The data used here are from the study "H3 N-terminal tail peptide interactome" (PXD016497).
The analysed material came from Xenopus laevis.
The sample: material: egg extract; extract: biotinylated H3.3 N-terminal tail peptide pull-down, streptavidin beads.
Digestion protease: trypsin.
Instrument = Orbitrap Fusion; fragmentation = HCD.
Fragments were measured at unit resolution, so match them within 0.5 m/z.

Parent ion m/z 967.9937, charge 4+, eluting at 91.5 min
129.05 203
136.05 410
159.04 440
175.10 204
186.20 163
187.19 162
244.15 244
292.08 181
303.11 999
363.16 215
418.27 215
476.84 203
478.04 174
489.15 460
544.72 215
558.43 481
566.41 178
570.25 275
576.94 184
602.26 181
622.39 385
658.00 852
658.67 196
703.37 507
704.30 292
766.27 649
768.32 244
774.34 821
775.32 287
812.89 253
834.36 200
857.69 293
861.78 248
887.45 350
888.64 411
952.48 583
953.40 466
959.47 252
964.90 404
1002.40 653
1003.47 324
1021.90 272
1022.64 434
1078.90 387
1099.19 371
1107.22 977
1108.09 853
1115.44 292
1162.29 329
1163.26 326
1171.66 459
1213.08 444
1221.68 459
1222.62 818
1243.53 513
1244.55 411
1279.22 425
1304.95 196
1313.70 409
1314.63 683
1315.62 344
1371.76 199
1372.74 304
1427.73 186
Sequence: LQGRDPVWYQALTQGLNEDQGKQLQDIATLADQR
Match probability: 0.99
Mods: none | Elemental formula: C167H266N50O56 | Monoisotopic mass: 3867.9504 Da | Mass error: -1.2 ppm | Matched intensity: 61%
Fragment assignments:
136.05,imm. Y
159.04,imm. W
175.10,y1
303.11,y2
418.27,y3
476.84,b8^2
489.15,y4
558.43,b9^2
570.25,b5
602.26,y5
622.39,b10^2 or y11^2
658.00,b11^2
703.37,y6
704.30,y6+i
766.27,b7
774.34,y7
775.32,y7+i
857.69,b15^2
887.45,y8
952.48,b8
964.90,y17^2
1002.40,y9
1003.47,y9+i
1021.90,y18^2
1078.90,y19^2
1107.22,y20^2
1115.44,b9
1221.68,y22^2
1243.53,b10 or y11
1313.70,b23^2 or y24^2
1314.63,b11
1315.62,b11+i
1371.76,y12
1427.73,b12